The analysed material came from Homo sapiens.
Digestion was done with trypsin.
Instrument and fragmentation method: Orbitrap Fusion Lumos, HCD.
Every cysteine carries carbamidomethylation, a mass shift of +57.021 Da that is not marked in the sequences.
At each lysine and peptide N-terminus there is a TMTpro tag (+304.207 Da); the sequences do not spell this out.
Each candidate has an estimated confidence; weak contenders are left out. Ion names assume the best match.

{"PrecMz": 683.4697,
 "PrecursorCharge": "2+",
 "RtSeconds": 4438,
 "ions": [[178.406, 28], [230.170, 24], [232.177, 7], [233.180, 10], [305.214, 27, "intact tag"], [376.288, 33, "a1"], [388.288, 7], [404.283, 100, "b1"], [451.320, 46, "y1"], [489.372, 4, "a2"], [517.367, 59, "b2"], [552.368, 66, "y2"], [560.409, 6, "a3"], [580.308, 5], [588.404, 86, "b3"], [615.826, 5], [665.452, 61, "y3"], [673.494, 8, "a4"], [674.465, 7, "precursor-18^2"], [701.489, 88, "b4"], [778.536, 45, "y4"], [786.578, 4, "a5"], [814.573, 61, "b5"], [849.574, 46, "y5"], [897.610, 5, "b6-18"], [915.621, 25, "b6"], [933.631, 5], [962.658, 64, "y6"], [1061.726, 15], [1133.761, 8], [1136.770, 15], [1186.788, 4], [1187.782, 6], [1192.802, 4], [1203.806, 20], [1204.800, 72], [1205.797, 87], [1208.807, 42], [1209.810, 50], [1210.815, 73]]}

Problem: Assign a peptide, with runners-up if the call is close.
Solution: {"VLALLTK": "98%"}

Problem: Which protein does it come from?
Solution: Neurobeachin-like protein 2 (NBEAL2, Q6ZNJ1), residues 107 to 113.

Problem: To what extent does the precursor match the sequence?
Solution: Theoretical m/z = 683.4699, thus error = -0.3 ppm.

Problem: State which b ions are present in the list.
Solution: b1, b2, b3, b4, b5 and b6.

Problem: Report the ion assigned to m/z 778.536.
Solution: The signal at m/z 778.536 is annotated y4: the last 4 residues (LLTK), charge 1+.